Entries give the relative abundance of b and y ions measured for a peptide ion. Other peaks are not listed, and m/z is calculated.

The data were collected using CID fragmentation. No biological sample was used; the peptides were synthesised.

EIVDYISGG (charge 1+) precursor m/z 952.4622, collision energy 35
333.177=2.0 = y4+
457.229=4.0 = b4+
496.240=3.0 = y5+
611.267=8.0 = y6+
620.293=34.0 = b5+
710.336=7.0 = y7+
733.377=100.0 = b6+
820.409=49.0 = b7+
877.430=53.0 = b8+

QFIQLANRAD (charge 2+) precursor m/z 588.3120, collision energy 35
205.082=5.3 = y2+
276.134=17.0 = b2+
330.177=4.3 = y6++
361.183=18.1 = y3+
389.218=28.7 = b3+
394.206=7.4 = y7++
450.749=10.6 = y8++
475.226=61.7 = y4+
486.275=28.7 = b8++
517.277=16.0 = b4+
521.793=100.0 = b9++
524.283=17.0 = y9++
546.263=84.0 = y5+
630.361=17.0 = b5+
659.347=61.7 = y6+
701.398=17.0 = b6+
787.406=45.8 = y7+
815.441=17.0 = b7+
900.490=30.9 = y8+
971.542=4.3 = b8+
1047.558=3.2 = y9+

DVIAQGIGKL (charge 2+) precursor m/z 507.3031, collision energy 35
215.103=15.0 = b2+
260.197=4.0 = y2+
317.218=20.0 = y3+
328.187=14.0 = b3+
399.224=12.0 = b4+
400.255=20.0 = y8++
430.302=3.0 = y4+
441.756=100.0 = b9++
449.790=1.0 = y9++
487.324=11.0 = y5+
527.282=16.0 = b5+
584.304=3.0 = b6+
615.382=8.0 = y6+
686.420=23.0 = y7+
697.388=34.0 = b7+
754.409=12.0 = b8+
799.504=30.0 = y8+
882.504=46.0 = b9+

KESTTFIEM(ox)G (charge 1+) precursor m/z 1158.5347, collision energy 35
352.117=1.0 = y3+
446.225=2.0 = b4+
465.201=3.0 = y4+
547.272=6.0 = b5+
612.270=5.0 = y5+
694.341=32.0 = b6+
713.317=6.0 = y6+
807.425=100.0 = b7+
814.365=3.0 = y7+
901.397=9.0 = y8+
936.467=96.0 = b8+
1030.440=8.0 = y9+
1083.503=49.0 = b9+

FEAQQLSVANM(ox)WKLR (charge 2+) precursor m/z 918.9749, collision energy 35
277.118=8.7 = b2+
288.203=8.7 = y2+
348.155=13.0 = b3+
416.298=8.7 = y3+
476.214=13.0 = b4+
602.377=13.0 = y4+
604.273=8.7 = b5+
681.372=8.7 = y11++
717.357=13.0 = b6+
745.401=8.7 = y12++
749.413=39.1 = y5+
780.919=52.2 = y13++
804.389=8.7 = b7+
845.441=8.7 = y14++
863.456=39.1 = y6+
903.457=13.0 = b8+
934.493=56.5 = y7+
1033.561=30.4 = y8+
1120.593=100.0 = y9+
1233.677=52.2 = y10+
1361.736=21.7 = y11+
1662.831=8.7 = b14+

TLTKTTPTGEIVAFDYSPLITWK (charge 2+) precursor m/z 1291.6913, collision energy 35
434.240=14.0 = y3+
444.282=2.0 = b4+
545.329=12.0 = b5+
547.324=8.0 = y4+
646.377=24.0 = b6+
657.369=2.0 = b13++
660.408=4.0 = y5+
757.461=42.0 = y6+
788.417=2.0 = b15++
844.477=24.0 = b8+
869.949=6.0 = b16++
901.499=4.0 = b9+
913.465=4.0 = b17++
920.480=4.0 = y16++
961.991=2.0 = b18++
969.006=8.0 = y17++
1007.556=100.0 = y8+
1018.533=2.0 = b19++
1019.530=4.0 = y18++
1030.542=12.0 = b10+
1070.054=4.0 = y19++
1122.583=48.0 = y9+
1125.599=18.0 = b21++
1134.102=14.0 = y20++
1143.626=32.0 = b11+
1184.625=46.0 = y21++
1218.639=6.0 = b22++
1241.167=4.0 = y22++
1242.694=44.0 = b12+
1269.651=78.0 = y10+
1313.731=14.0 = b13+
1340.688=64.0 = y11+
1439.757=46.0 = y12+
1460.800=16.0 = b14+
1552.841=24.0 = y13+
1575.826=60.0 = b15+
1681.884=8.0 = y14+
1738.905=24.0 = y15+
1825.922=20.0 = b17+
1839.953=4.0 = y16+
1937.005=98.0 = y17+